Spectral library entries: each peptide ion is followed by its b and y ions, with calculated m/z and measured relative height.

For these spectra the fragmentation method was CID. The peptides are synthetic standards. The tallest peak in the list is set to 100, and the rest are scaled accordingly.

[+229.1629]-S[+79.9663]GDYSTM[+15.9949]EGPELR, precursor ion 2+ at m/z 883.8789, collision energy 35
288.203 25 y(2)
397.169 19 b(1)
417.246 1 y(3)
514.298 12 y(4)
569.217 57 b(3)
571.320 100 y(5)
700.362 15 y(6)
732.280 26 b(4)
819.312 3 b(5)
847.398 14 y(7)
920.360 2 b(6)
948.445 12 y(8)
1035.478 23 y(9)
1067.395 4 b(7)
1196.438 41 b(8)
1198.541 89 y(10)
1253.459 8 b(9)
1313.568 4 y(11)
1370.589 29 y(12)
1479.555 19 b(11)
1592.639 5 b(12)

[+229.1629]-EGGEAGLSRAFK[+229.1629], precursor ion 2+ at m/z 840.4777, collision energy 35
359.213 11 b(1)
376.276 13 y(1)
416.234 4 b(2)
473.256 8 b(3)
475.803 4 y(6)++
504.314 3 y(7)++
523.344 56 y(2)
539.832 26 y(8)++
543.791 5 b(9)++
579.309 10 b(10)++
594.381 18 y(3)
602.298 34 b(4)
604.353 3 y(9)++
632.864 2 y(10)++
652.843 11 b(11)++
661.375 100 y(11)++
673.335 9 b(5)
730.357 12 b(6)
750.482 4 y(4)
843.441 3 b(7)
930.473 4 b(8)
950.598 2 y(6)
1007.620 12 y(7)
1078.657 30 y(8)
1086.574 10 b(9)
1157.611 4 b(10)
1207.700 3 y(9)
1264.721 3 y(10)
1304.680 16 b(11)
1321.743 22 y(11)

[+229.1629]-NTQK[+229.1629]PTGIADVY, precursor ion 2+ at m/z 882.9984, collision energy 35
564.843 2 b(6)++
573.319 1 b(3)
593.353 3 b(7)++
649.895 6 b(8)++
685.414 5 b(9)++
711.396 1 y(11)++
742.927 100 b(10)++
792.461 27 b(11)++
835.420 3 y(8)
930.577 6 b(4)

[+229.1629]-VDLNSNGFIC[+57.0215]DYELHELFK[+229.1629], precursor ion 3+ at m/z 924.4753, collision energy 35
329.239 2 b(1)
376.276 20 y(1)
444.266 10 b(2)
451.768 13 y(5)++
508.311 4 y(6)++
523.344 30 y(2)
557.350 4 b(3)
572.832 2 y(7)++
636.428 45 y(3)
654.363 12 y(8)++
671.393 10 b(4)
711.877 4 y(9)++
758.425 6 b(5)
765.471 54 y(4)
791.892 10 y(10)++
848.434 6 y(11)++
872.468 11 b(6)
902.530 100 y(5)
929.489 7 b(7)
950.479 5 y(13)++
1003.978 26 b(15)++
1007.501 3 y(14)++
1015.614 14 y(6)
1051.017 3 y(15)++
1068.499 57 b(16)++
1076.557 20 b(8)
1108.038 3 y(16)++
1125.041 36 b(17)++
1144.656 8 y(7)
1164.580 17 y(17)++
1189.641 27 b(9)
1198.575 16 b(18)++
1222.094 7 y(18)++
1307.720 27 y(8)
1349.672 4 b(10)
1422.747 3 y(9)
1464.699 18 b(11)
1582.777 5 y(10)
1627.762 2 b(12)
1695.861 1 y(11)
1756.805 8 b(13)
1869.889 10 b(14)

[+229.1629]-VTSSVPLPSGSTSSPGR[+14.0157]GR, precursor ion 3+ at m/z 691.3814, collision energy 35
230.143 13 y(4)++
232.140 1 y(2)
278.669 5 y(5)++
322.185 3 y(6)++
329.239 15 b(1)
365.701 3 y(7)++
402.257 2 y(3)
416.225 4 y(8)++
430.286 9 b(2)
459.741 4 y(9)++
488.252 5 y(10)++
517.318 9 b(3)
531.768 2 y(11)++
556.331 11 y(5)
580.294 38 y(12)++
604.350 40 b(4)
636.836 2 y(13)++
643.363 5 y(6)
685.363 28 y(14)++
703.419 64 b(5)
730.395 5 y(7)
734.897 9 y(15)++
778.413 11 y(16)++
800.472 8 b(6)
821.929 22 y(17)++
831.443 3 y(8)
872.453 100 y(18)++
913.556 61 b(7)
918.475 3 y(9)
921.002 3 b(17)++
949.513 13 b(18)++
975.497 3 y(10)
1062.529 3 y(11)
1097.640 1 b(9)
1154.662 1 b(10)
1159.581 12 y(12)
1241.694 1 b(11)
1272.666 1 y(13)
1369.718 2 y(14)

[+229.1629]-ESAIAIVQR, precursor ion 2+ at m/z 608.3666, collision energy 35
175.119 9 y(1)
303.178 5 y(2)
350.229 2 y(6)++
359.213 34 b(1)
385.748 8 y(7)++
402.246 12 y(3)
446.245 17 b(2)
515.330 12 y(4)
517.282 39 b(3)
586.367 88 y(5)
630.366 43 b(4)
699.451 25 y(6)
701.403 100 b(5)
770.488 25 y(7)
814.487 98 b(6)
857.520 75 y(8)
913.556 51 b(7)
1041.614 31 b(8)

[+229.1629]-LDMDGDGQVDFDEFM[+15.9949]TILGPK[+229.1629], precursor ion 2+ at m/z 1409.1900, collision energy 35
458.281 25 b(2)
473.328 15 y(2)
530.350 45 y(3)
643.434 35 y(4)
704.349 80 b(4)
756.518 10 y(5)
771.907 10 y(11)++
857.566 10 y(6)
876.397 100 b(6)
933.419 10 b(7)
1061.477 15 b(8)
1151.670 5 y(8)
1160.546 15 b(9)
1180.553 5 y(19)++
1238.067 5 y(20)++
1275.572 50 b(10)
1280.712 20 y(9)
1422.641 10 b(11)
1537.668 35 b(12)
1542.807 15 y(11)
1657.834 5 y(12)
1666.710 15 b(13)
1941.983 10 y(15)

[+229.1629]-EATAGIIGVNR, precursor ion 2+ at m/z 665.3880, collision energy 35
289.162 11 y(2)
336.214 2 y(6)++
359.213 74 b(1)
364.724 3 y(7)++
388.230 6 y(3)
400.243 6 y(8)++
430.250 46 b(2)
445.252 29 y(4)
450.767 2 y(9)++
486.285 5 y(10)++
531.298 40 b(3)
558.336 34 y(5)
602.335 48 b(4)
659.356 40 b(5)
671.420 6 y(6)
728.441 58 y(7)
772.440 100 b(6)
799.478 45 y(8)
885.524 69 b(7)
900.526 77 y(9)
942.546 48 b(8)
971.563 82 y(10)
1041.614 40 b(9)
1155.657 71 b(10)

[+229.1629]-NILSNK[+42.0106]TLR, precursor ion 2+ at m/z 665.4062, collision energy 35
280.182 1 y(4)++
288.203 4 y(2)
344.213 51 b(1)
389.251 4 y(3)
437.261 1 y(7)++
457.297 48 b(2)
471.285 21 b(6)++
521.808 4 b(7)++
559.356 10 y(4)
570.381 44 b(3)
578.350 6 b(8)++
657.413 100 b(4)
673.399 9 y(5)
760.431 45 y(6)
771.456 21 b(5)
873.515 73 y(7)
941.562 20 b(6)
986.599 46 y(8)
1042.609 18 b(7)
1155.693 19 b(8)